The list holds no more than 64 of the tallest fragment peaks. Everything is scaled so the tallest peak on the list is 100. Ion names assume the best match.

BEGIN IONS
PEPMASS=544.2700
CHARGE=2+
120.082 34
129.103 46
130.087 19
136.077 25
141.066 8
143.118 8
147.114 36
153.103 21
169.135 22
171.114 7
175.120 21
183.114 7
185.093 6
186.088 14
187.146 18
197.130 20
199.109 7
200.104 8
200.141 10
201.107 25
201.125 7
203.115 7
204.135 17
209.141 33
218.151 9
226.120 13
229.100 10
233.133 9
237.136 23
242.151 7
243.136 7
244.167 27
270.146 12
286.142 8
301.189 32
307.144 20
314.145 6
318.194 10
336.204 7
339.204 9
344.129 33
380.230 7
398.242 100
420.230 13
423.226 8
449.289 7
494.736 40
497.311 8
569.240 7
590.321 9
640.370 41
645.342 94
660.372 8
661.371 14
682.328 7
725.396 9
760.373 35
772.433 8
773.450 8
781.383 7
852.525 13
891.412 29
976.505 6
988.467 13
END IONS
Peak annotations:
- y1-H2O, 129.103
- y1-NH3, 130.087
- y1, 147.114
- a2, 169.135
- b2, 197.130
- y2, 307.144
- internal PQL, 339.204
- internal PMD, 344.129
- y3, 420.230
- y8(2+), 494.736
- internal PMDPQ, 569.240
- y5, 645.342
- internal PMDPQL, 682.328
- y6, 760.373
- y7, 891.412
- y8, 988.467
Match: VPMDPQLC[Carbamidomethyl]K (near certain)
Mods: carbamidomethylation on C8; Molecular formula: C46H78N12O14S2; Explained intensity: 38%; Cleavages seen: 7 of 8; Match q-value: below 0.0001; Protein: Cytosolic Fe-S cluster assembly factor NBP35 (NBP35, Q8H1Q2); Measured neutral mass: 1086.525 Da; Order not fixed by the main ion series: P5-Q6

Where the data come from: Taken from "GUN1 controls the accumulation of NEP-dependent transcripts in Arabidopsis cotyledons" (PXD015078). Material from Arabidopsis thaliana was analysed. Conditions of this sample: strain: Col-0; genotype: wild type; material: seedlings (cotyledons); treatment: lincomycin; time: 6 days after sowing; extract: soluble protein fraction. The sample was digested using trypsin. Run on Q Exactive.